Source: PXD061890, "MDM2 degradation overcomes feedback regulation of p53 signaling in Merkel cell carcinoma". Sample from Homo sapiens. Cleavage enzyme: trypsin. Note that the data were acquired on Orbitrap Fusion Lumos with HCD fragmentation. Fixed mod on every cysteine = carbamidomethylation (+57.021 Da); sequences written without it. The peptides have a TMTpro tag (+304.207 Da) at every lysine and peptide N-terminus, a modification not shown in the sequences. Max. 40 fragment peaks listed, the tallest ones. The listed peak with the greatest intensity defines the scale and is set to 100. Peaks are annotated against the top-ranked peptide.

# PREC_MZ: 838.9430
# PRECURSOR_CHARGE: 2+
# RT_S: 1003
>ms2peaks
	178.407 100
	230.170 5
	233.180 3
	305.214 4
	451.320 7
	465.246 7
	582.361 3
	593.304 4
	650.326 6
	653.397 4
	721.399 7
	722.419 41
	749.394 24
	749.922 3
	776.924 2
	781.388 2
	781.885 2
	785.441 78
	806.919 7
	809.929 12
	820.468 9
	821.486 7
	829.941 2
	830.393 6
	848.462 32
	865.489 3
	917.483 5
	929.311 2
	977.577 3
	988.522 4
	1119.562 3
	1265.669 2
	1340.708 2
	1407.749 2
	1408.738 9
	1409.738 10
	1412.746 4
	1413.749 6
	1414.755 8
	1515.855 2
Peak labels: 451.320 y1 | 465.246 b1 | 593.304 b2 | 650.326 b3 | 749.394 b4 | 848.462 b5 | 721.399 a4 | 820.468 a5 | 829.941 prec-18^2 | 305.214 tag ion
Best match: CQGVVCAM[Oxidation]K, probability 99%
Modified residues: oxidation on M8; Mass error: +0.6 ppm; Explained intensity: 23%; Bond coverage: 6 of 8; Protein: Cold shock domain-containing protein E1 (CSDE1, O75534); Protein's organism: Homo sapiens; Stretches of unproven order: C6-M8